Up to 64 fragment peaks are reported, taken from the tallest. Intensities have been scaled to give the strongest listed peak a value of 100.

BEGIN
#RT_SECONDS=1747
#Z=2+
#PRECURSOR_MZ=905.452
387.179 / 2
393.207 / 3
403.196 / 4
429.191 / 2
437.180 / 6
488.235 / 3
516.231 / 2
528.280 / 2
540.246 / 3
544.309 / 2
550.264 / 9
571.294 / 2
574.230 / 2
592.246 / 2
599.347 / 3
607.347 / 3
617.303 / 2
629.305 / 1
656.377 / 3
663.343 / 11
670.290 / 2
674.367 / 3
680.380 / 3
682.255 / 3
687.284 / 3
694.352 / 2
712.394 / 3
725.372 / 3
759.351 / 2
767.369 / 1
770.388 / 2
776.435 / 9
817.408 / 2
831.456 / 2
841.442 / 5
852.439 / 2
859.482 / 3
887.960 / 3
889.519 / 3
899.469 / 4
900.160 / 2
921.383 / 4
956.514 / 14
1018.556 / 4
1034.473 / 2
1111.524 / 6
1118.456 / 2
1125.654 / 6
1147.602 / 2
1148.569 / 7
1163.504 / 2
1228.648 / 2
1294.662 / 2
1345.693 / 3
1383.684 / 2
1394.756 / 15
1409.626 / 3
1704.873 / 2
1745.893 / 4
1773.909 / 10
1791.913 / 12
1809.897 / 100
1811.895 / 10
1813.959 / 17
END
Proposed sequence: IGSEEFEELLLLM[Oxidation]DR - highly likely, 90%
Mods: oxidation on M13 | Elemental formula: C79H128N18O28S | Monoisotopic mass: 1808.8866 Da | Protein: G-protein coupled receptor-associated sorting protein 1 (Gprasp1, Q5U4C1) | Residues: 1101-1115 | Species: Mus musculus | Residues the ladder does not order: I1-E5, M13-R15
Identified fragments:
437.180	y_3 +M[Oxidation]DR
550.264	y_4 +L
663.343	y_5 +L
776.435	y_6 +L
889.519	y_7 +L
1018.556	y_8 +E
1147.602	y_9 +E
1294.662	y_10 +F
516.231	b_5
921.383	b_8 +FEE
1034.473	b_9 +L
599.347	y_5-64
488.235	a_5
1809.897	parent

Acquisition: Origin (species): Mus musculus. The sample: extract: BONCAT-labelled protein enrichment (DBCO beads). Cleavage enzyme: trypsin. Recorded on timsTOF Pro.